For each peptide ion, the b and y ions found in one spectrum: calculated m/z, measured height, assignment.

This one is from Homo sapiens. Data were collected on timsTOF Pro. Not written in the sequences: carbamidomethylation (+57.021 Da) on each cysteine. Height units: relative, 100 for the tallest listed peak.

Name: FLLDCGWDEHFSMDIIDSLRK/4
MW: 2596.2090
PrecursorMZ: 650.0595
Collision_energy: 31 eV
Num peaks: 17
261.160 49 b2+
366.224 21 y6++
374.244 34 b3+
503.330 81 y4+
618.357 100 y5+
637.269 8 b10++
662.850 16 y11++
731.380 20 y12++
731.441 7 y6+
795.901 25 y13++
844.525 51 y7+
853.414 6 y14++
959.552 16 y8+
974.965 37 y16++
1054.980 15 y17++
1112.494 33 y18++
1177.625 16 y10+

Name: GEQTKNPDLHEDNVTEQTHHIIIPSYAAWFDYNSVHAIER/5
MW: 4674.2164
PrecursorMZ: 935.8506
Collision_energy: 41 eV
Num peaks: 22
315.130 86 b3+
406.225 100 y7++
416.178 76 b4+
417.246 51 y3+
488.283 19 y4+
544.273 29 b5+
544.778 9 y9++
602.291 53 y10++
625.342 89 y5+
658.315 25 b6+
675.826 65 y11++
724.410 37 y6+
768.865 31 y12++
839.902 41 y14++
870.395 12 b8+
904.408 20 b16++
921.434 24 y15++
1070.018 63 y18++
1126.560 21 y19++
1212.562 23 b21++
1325.646 23 b23++
1499.236 9 y25++

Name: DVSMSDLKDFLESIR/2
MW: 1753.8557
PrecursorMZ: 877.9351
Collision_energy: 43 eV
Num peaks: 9
302.135 77 b3+
504.278 100 y4+
617.362 41 y5+
635.234 15 b6+
748.318 85 b7+
764.430 76 y6+
879.457 89 y7+
1007.552 15 y8+
1120.636 32 y9+

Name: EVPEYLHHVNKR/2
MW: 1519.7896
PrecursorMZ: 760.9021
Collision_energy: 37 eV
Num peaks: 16
229.118 19 b2+
303.214 54 y2+
417.257 78 y3+
455.214 41 b4+
516.325 27 y4+
618.277 11 b5+
653.384 100 y5+
731.361 29 b6+
790.443 54 y6+
868.420 43 b7+
903.527 49 y7+
1005.479 36 b8+
1066.590 48 y8+
1104.547 10 b9+
1195.633 29 y9+
1292.686 41 y10+

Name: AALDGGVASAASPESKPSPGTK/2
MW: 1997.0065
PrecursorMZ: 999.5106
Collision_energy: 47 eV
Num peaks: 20
256.166 100 b3+
371.193 44 b4+
402.235 92 y4+
428.214 49 b5+
485.235 69 b6+
584.304 69 b7+
586.320 96 y6+
655.341 11 b8+
714.414 51 y7+
742.373 24 b9+
801.446 49 y8+
813.410 31 b10+
884.447 25 b11+
971.479 43 b12+
1027.542 23 y10+
1114.574 61 y11+
1185.611 70 y12+
1256.648 14 y13+
1343.680 14 y14+
1414.717 57 y15+

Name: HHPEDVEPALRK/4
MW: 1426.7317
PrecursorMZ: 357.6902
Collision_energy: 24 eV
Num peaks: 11
251.114 70 b4++
275.125 100 b2+
308.627 68 b5++
416.298 48 y3+
487.335 74 y4+
501.220 30 b4+
584.388 38 y5+
616.247 100 b5+
713.430 53 y6+
715.316 52 b6+
1056.568 46 y9+

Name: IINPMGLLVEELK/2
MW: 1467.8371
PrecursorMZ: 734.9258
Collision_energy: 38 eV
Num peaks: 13
227.175 46 b2+
260.197 79 y2+
341.218 59 b3+
518.282 22 y4+
617.350 61 y5+
626.333 12 b6+
730.435 38 y6+
739.417 10 b7+
843.519 100 y7+
900.540 54 y8+
1031.581 80 y9+
1128.633 72 y10+
1242.676 38 y11+

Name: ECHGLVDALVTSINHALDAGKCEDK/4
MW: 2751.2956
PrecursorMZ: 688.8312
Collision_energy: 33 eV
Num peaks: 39
262.140 63 y2+
276.110 46 y4++
290.081 9 b2+
391.182 24 y3+
404.187 32 y7++
406.174 19 b7++
427.139 33 b3+
441.692 70 b8++
461.700 55 y8++
484.161 72 b4+
498.234 59 b9++
518.242 43 y9++
551.213 33 y4+
553.761 22 y10++
597.245 50 b5+
598.292 50 b11++
622.290 95 y11++
679.308 35 y5+
679.312 79 y12++
696.313 74 b6+
735.854 49 y13++
736.329 43 y6+
779.370 81 y14++
807.367 52 y7+
811.340 57 b7+
829.894 100 y15++
859.420 8 b16++
879.428 71 y16++
882.377 91 b8+
922.393 25 y8+
935.970 50 y17++
971.489 22 y18++
995.461 91 b9+
1008.994 19 b19++
1029.002 61 y19++
1035.478 10 y9+
1037.505 36 b20++
1106.515 32 y10+
1243.574 9 y11+

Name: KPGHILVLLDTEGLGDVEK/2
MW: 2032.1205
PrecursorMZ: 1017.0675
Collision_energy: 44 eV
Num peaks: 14
375.224 30 y3+
420.235 93 b4+
533.319 84 b5+
547.272 100 y5+
646.404 29 b6+
717.378 33 y7+
745.472 70 b7+
846.420 71 y8+
858.556 52 b8+
947.468 59 y9+
971.640 38 b9+
1062.495 84 y10+
1288.663 16 y12+
1316.757 14 b12+

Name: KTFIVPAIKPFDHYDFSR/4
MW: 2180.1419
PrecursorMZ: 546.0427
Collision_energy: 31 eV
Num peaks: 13
262.151 48 y2+
409.219 38 y3+
412.688 28 y6++
524.246 71 y4+
543.736 86 y8++
592.262 42 y9++
656.309 100 y10++
687.310 82 y5+
757.461 52 b7+
824.369 13 y6+
846.431 42 y14++
939.396 33 y7+
1183.517 34 y9+

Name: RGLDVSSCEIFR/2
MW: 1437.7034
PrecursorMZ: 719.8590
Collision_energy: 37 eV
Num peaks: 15
322.187 12 y2+
327.214 100 b3+
435.271 44 y3+
442.241 57 b4+
628.341 41 b6+
715.373 24 b7+
724.345 18 y5+
811.377 23 y6+
875.404 6 b8+
898.409 21 y7+
997.477 22 y8+
1004.447 25 b9+
1112.504 12 y9+
1117.531 19 b10+
1264.599 10 b11+

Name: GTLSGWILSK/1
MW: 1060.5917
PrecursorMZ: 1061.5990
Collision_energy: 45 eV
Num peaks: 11
234.145 18 y2+
347.229 31 y3+
460.313 100 y4+
602.293 54 b6+
646.392 44 y5+
703.414 15 y6+
715.377 41 b7+
790.446 30 y7+
828.461 15 b8+
903.530 14 y8+
915.493 6 b9+

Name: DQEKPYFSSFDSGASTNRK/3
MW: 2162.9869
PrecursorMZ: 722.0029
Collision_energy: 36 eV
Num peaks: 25
244.093 32 b2+
303.172 32 y5++
373.135 51 b3+
410.717 67 y8++
498.227 38 b8++
501.230 44 b4+
518.305 19 y4+
541.765 89 y10++
605.337 48 y5+
628.797 31 y12++
672.791 29 b11++
676.374 33 y6+
702.331 17 y13++
716.307 51 b12++
733.395 74 y7+
761.346 72 b6+
820.427 100 y8+
832.389 29 y15++
908.415 44 b7+
935.454 47 y9+
960.958 20 y17++
995.447 17 b8+
1082.479 22 b9+
1082.522 38 y10+
1256.587 19 y12+

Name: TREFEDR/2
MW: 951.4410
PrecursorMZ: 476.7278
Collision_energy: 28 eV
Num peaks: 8
290.146 34 y2+
387.199 37 b3+
419.188 24 y3+
534.267 68 b4+
566.257 49 y4+
663.310 11 b5+
695.299 61 y5+
778.337 100 b6+